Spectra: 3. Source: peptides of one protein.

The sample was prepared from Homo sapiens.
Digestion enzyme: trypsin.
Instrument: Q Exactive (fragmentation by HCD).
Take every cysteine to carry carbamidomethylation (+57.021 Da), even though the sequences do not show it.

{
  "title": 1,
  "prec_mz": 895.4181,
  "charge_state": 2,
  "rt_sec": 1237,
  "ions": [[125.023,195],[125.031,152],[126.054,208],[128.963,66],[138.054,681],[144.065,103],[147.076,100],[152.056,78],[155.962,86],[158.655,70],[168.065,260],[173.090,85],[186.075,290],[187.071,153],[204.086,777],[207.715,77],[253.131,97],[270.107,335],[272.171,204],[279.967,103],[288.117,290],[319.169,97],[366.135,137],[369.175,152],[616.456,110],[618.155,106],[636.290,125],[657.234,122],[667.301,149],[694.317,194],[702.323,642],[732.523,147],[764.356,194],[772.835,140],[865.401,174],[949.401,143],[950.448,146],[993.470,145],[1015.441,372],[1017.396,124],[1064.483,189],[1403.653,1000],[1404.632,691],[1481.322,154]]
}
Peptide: GETVPGGQAQTGASTESGR
Confidence: 0.99
Ions assigned: 319.169 = y3, 636.290 = y6, 764.356 = y8, 865.401 = y9, 993.470 = y10, 1064.483 = y11, 1403.653 = y15, 702.323 = y15^2, 187.071 = b2, 288.117 = b3, 270.107 = b3-H2O, 369.175 = b4-H2O

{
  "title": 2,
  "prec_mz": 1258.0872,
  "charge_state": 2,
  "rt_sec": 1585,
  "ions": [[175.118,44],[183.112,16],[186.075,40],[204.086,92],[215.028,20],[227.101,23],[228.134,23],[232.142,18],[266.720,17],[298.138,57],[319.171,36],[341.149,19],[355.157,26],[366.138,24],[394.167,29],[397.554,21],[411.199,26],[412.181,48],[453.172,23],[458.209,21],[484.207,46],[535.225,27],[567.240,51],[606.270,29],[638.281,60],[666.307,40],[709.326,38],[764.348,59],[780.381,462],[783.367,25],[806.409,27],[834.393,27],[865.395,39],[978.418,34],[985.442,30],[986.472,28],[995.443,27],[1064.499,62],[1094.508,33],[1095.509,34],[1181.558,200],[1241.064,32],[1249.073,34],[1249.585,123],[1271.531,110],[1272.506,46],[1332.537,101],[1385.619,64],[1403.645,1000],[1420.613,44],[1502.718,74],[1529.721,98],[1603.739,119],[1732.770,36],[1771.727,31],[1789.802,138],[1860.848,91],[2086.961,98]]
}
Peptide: QVSNPEAGETVPGGQAQTGASTESGR
Confidence: 0.99
Ions assigned: 175.118 = y1, 232.142 = y2, 319.171 = y3, 764.348 = y8, 865.395 = y9, 1064.499 = y11, 1249.585 = y13, 1403.645 = y15, 1502.718 = y16, 1603.739 = y17, 1789.802 = y19, 1860.848 = y20, 995.443 = y21^2, 2086.961 = y22, 228.134 = b2, 783.367 = b8, 1385.619 = y15-H2O, 986.472 = y21-H2O^2, 298.138 = b3-NH3, 411.199 = b4-H2O, 412.181 = b4-NH3, 638.281 = b6-NH3, 709.326 = b7-NH3, 1094.508 = b11-H2O, 1095.509 = b11-NH3, 1249.073 = p-H2O^2, 227.101 = int. PE

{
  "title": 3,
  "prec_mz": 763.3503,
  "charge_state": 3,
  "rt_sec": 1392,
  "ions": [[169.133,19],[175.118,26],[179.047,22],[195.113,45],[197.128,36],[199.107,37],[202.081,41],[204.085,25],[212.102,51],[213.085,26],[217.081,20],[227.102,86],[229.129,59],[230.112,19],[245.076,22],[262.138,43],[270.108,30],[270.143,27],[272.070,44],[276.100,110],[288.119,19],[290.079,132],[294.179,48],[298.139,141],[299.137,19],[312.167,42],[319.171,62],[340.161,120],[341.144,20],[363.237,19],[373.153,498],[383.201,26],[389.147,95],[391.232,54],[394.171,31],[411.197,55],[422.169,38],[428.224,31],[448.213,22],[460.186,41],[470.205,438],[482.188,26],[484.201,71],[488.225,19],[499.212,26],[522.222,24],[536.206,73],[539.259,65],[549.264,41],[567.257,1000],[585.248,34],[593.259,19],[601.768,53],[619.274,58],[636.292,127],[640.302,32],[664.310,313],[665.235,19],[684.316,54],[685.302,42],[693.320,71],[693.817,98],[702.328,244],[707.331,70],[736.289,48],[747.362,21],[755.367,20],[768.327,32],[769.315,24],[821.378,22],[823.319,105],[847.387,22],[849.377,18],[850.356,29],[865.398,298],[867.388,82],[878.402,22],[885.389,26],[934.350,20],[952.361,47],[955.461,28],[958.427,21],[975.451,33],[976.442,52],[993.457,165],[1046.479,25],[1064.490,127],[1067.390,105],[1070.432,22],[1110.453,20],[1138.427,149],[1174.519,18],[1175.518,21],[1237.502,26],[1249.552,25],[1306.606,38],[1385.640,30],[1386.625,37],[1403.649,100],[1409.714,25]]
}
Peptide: SNPEAGETVPGGQAQTGASTESGR
Confidence: 0.99
Ions assigned: 175.118 = y1, 319.171 = y3, 448.213 = y4, 549.264 = y5, 636.292 = y6, 707.331 = y7, 865.398 = y9, 993.457 = y10, 1064.490 = y11, 1306.606 = y14, 1403.649 = y15, 702.328 = y15^2, 202.081 = b2, 299.137 = b3, 499.212 = b5, 885.389 = b9, 619.274 = y6-NH3, 847.387 = y9-H2O, 975.451 = y10-H2O, 976.442 = y10-NH3, 488.225 = y10-H2O^2, 1046.479 = y11-H2O, 1175.518 = y12-NH3, 1385.640 = y15-H2O, 1386.625 = y15-NH3, 693.320 = y15-H2O^2, 693.817 = y15-NH3^2, 482.188 = b5-NH3, 867.388 = b9-H2O, 212.102 = int. PGG, 230.112 = int. TGA, 270.108 = int. GET-H2O, 288.119 = int. GET, 298.139 = int. PEA, 340.161 = int. PGGQ, 341.144 = int. NPE, 411.197 = int. PGGQA, 484.201 = int. PEAGE, 539.259 = int. PGGQAQ, 585.248 = int. PEAGET

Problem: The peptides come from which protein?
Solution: Cornulin (CRNN, Q9UBG3).

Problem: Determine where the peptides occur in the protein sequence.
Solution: QVSNPEAGETVPGGQAQTGASTESGR (389-414), SNPEAGETVPGGQAQTGASTESGR (391-414), GETVPGGQAQTGASTESGR (396-414).

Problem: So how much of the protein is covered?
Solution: 26 of 495 residues covered (5%).